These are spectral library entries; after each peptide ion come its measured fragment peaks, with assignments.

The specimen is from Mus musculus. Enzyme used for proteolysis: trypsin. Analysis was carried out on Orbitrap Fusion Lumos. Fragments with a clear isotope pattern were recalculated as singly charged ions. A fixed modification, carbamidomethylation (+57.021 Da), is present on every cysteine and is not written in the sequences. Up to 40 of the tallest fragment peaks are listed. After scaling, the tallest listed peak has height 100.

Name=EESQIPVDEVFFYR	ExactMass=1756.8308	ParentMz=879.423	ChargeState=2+
"m/z","Intensität","Zuordnung"
"175.118","2","y1"
"177.102","2",""
"198.087","3","internal-SQ-18"
"216.097","8","internal-SQ"
"231.097","1","a2"
"241.082","4","b2-18"
"259.092","4","b2"
"310.104","2",""
"327.130","3","internal-ESQ-18"
"328.115","3","b3-18"
"329.182","1","internal-SQI"
"345.141","3","internal-ESQ"
"363.151","1",""
"428.176","1",""
"438.163","3",""
"441.199","1","internal-PVDE"
"456.173","6","b4-18"
"474.183","4","b4"
"540.269","1","internal-PVDEV"
"559.272","2","a5"
"569.259","2","b5-18"
"586.293","2","y9^2+"
"587.270","2","b5"
"632.319","2","y4"
"731.386","3","y5"
"860.431","7","y6"
"872.456","1",""
"975.460","5","y7"
"1054.614","1",""
"1062.497","1",""
"1074.525","2","y8"
"1153.566","1","y9-18"
"1154.544","1","y9-17"
"1171.578","100","y9"
"1175.584","1",""
"1268.736","1",""
"1284.660","7","y10"
"1418.671","1",""
"1499.754","2","y12"
$$$$
Match confidence: high